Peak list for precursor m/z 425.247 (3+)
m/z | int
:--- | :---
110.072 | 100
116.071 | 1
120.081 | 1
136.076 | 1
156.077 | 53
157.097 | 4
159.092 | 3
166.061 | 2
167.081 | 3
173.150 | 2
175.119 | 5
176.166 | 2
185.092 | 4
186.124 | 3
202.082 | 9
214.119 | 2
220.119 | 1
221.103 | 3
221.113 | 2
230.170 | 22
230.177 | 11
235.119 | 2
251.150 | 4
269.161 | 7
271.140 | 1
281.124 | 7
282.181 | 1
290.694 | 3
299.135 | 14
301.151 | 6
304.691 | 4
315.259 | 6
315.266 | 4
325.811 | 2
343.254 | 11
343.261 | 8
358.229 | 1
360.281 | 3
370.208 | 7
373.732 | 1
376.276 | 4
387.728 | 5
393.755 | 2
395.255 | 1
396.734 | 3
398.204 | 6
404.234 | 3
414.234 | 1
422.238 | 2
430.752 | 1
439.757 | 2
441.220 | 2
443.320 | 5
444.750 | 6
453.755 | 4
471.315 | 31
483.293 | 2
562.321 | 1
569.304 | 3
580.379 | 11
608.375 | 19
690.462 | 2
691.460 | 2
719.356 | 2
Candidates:
1) (+229.16)-IQHPSNVLH, 99%
Molecular formula: C54[13C]4H93N16[15N]O15 | Share of listed intensity explained: 80% | Protein match: Heterogeneous nuclear ribonucleoprotein L (HNRNPL, P14866)
Peak assignments:
110.072 → imm(H)
156.077 → y1+
471.315 → b2+
230.170 → cleaved tag
608.375 → b3+
299.135 → internal PSN
343.254 → b1+
580.379 → a3+
202.082 → internal SN
269.161 → y2+
281.124 → internal PSN-H2O
398.204 → internal PSNV
315.259 → a1+
301.151 → internal SNV
444.750 → b6-H2O++
387.728 → b5-H2O++
443.320 → a2+
157.097 → internal PS-CO
251.150 → y2-H2O+
185.092 → internal PS
453.755 → b6++
304.691 → b3++
569.304 → y5+
167.081 → internal PS-H2O
396.734 → b5++
186.124 → internal NV-CO
214.119 → internal NV
235.119 → internal HP
414.234 → internal SNVL

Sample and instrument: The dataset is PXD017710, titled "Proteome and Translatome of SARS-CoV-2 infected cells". The sample under study is from Homo sapiens. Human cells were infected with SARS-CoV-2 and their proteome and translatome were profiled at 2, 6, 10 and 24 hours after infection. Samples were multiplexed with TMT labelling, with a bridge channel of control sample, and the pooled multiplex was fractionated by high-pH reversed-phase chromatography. The sample: run type: fraction series; material: cells; fraction: 7. Proteolytic enzyme: trypsin. Acquisition details: instrument Q Exactive HF, fragmentation HCD.